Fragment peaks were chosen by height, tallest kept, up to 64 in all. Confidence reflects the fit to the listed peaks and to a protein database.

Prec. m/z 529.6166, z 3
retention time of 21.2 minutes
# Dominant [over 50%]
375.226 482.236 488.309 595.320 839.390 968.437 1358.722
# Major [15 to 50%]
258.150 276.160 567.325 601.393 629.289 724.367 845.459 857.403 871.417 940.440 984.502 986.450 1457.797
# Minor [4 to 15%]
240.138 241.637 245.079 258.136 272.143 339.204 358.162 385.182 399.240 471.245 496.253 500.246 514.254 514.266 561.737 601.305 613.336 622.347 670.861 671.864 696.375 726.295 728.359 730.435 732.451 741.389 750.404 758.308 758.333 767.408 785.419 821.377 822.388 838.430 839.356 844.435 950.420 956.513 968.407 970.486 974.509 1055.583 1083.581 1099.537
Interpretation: EVDRLEDELIVEK
Conf.: confident, 99%
Could also be: n/a
PTMs: none
Error: +5.1 ppm
Backbone bonds with an ion: 11 of 12
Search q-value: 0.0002
Order taken from the database: E12-K13
Peak labels: 245.079 int ED; 276.160 y2; 358.162 int LED; 375.226 y3; 399.240 int RLE; 471.245 int DELI; 482.236 b4-H2O; 488.309 y4; 500.246 b4; 514.266 int DRLE; 595.320 b5-H2O; 601.393 y5; 613.336 b5; 622.347 y10(2+); 670.861 y11-H2O(2+); 724.367 b6-H2O; 730.435 y6; 839.390 b7-H2O; 845.459 y7; 857.403 b7; 968.437 b8-H2O; 974.509 y8; 986.450 b8; 1099.537 b9; 1358.722 y11; 1457.797 y12

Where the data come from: Enzyme used for proteolysis: trypsin. Instrument = timsTOF Pro.